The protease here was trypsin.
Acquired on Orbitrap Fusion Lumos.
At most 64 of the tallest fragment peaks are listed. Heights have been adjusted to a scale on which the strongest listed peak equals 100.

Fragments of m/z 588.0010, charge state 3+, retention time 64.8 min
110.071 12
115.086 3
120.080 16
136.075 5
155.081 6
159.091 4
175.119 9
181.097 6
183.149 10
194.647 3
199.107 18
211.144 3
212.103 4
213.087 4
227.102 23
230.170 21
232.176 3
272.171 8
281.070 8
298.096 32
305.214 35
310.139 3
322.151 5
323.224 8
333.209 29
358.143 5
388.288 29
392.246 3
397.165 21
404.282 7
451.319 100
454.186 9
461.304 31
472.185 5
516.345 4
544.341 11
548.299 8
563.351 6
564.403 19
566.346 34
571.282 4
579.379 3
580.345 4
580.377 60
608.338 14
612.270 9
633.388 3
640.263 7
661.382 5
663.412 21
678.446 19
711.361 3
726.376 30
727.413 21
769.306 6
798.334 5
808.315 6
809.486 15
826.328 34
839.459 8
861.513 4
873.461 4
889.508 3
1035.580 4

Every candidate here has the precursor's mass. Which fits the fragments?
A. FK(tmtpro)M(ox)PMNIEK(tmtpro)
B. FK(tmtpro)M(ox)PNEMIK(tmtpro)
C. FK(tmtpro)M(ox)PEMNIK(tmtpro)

It's C: FK(tmtpro)M(ox)PEMNIK(tmtpro). Matched b and y ions per candidate: 4 for A, 5 for B and 7 for C.

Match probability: 99%
Identified fragments: 120.080 imm. F, 305.214 cleaved tag, 358.143 PEM internal, 451.319 y1, 472.185 PEMN internal, 563.351 b2-NH3, 564.403 y2, 580.377 b2, 663.412 b3-CH4SO, 678.446 y3, 727.413 b3, 809.486 y4, 889.508 b5-CH4SO, 1035.580 y6